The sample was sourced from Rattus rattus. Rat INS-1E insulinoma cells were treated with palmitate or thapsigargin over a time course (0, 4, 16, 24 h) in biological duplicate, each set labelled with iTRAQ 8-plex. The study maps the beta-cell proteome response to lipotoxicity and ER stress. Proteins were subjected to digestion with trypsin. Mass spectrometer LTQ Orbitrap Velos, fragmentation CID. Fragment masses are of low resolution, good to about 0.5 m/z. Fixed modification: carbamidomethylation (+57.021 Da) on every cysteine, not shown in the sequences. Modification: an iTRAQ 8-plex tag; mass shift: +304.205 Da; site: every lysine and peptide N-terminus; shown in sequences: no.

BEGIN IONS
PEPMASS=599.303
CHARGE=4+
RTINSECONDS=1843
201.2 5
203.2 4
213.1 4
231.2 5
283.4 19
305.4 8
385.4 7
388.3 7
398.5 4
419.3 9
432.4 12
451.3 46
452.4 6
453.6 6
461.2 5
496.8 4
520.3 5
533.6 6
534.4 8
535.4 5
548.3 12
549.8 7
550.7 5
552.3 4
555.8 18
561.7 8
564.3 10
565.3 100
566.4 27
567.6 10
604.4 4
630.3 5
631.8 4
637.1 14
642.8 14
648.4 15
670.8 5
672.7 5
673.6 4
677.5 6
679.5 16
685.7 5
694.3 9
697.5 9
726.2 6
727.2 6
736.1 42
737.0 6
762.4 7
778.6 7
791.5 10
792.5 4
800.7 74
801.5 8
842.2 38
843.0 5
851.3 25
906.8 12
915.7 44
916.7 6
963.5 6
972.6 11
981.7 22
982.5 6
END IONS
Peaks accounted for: 451.3 y1, 565.3 y2, 283.4 y2++, 694.3 y3, 419.3 b1, 648.4 b3, 762.4 b4, 432.4 b5++, 561.7 b7++, 679.5 b9++, 736.1 b10++, 800.7 b11++, 851.3 b12++, 915.7 b13++, 972.6 b14++, 548.3 y2-NH3, 791.5 b11-H2O++, 842.2 b12-H2O++, 452.4 y1 iso1, 566.4 y2 iso1
Ranking:
1) NNDNTEEHVLETENK | high, 99%
Modified residues: only the fixed ones; Monoisotopic mass: 2393.1920 Da; Share of listed intensity explained: 63%; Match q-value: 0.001; Protein: B-cell receptor-associated protein (Bcap29, Q5XIU4); Measured neutral mass: 2393.183 Da; Order not fixed by the main ion series: N2-D3, H8-V9